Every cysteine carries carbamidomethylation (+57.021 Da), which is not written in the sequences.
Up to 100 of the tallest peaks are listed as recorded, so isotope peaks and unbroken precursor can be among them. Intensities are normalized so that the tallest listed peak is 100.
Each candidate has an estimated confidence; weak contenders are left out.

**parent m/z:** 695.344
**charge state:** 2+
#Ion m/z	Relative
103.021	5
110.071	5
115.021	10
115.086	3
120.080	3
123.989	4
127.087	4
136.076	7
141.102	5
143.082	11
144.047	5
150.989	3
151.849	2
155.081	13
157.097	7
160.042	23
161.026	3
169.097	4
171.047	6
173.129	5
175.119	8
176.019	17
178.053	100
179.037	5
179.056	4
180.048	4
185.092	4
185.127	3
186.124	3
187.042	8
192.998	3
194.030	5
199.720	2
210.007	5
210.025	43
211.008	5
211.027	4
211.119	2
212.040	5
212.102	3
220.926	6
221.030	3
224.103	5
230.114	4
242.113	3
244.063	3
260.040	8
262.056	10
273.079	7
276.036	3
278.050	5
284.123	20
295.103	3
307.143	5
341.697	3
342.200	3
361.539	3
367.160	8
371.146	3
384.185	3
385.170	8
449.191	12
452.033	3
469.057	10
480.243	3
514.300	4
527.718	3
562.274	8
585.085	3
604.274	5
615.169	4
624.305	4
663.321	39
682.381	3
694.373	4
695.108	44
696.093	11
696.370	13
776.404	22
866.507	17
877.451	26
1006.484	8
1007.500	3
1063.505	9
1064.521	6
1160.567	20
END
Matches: {"AASPGETITINCR": 0.99}
Mods: only the fixed ones
Elemental formula: C56H96N18O21S
Monoisotopic mass: 1388.6718 Da
Share of listed intensity explained: 29%
Bond coverage: 10 of 12
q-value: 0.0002
Residues the ladder does not order: N11-C12
Fragment annotation: y5 663.32, y7 877.45, y6 776.40, y10 1160.57, internal PGE 284.12, y3 449.19, b2 143.08, y9 1063.51, y4 562.27, internal PGET 385.17, y8 1006.48, y1 175.12, internal SPG-H2O 224.10, b3 230.11, y11++ 624.31, a2 115.09, b5 384.19, internal SPG 242.11, b3-H2O 212.10

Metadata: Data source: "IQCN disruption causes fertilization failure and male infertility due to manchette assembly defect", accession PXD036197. The biological material was derived from Mus musculus. The study examines how loss of the IQ-motif protein IQCN causes sperm head defects and fertilization failure. Calmodulin was immunoprecipitated from testes of wild-type and Iqcn knockout mice (two per group) and co-precipitated proteins were quantified label-free by LC-MS to find calmodulin-binding proteins altered by IQCN loss. Testis lysates immunoprecipitated with calmodulin 1/2/3 antibody cross-linked to Protein A/G magnetic beads; eluents analysed by nanoLC-MS/MS on Q Exactive HF(-X), HCD; MaxQuant LFQ. Recorded for this sample: strain: C57BL/6J; material: testis; time: 8 weeks of age; extract: calmodulin immunoprecipitation eluate. Enzyme: trypsin. The experiment used Q Exactive HF as its mass spectrometer. Peaks come from MaxQuant's processed lists, in which most multiply charged fragments are given as 1+.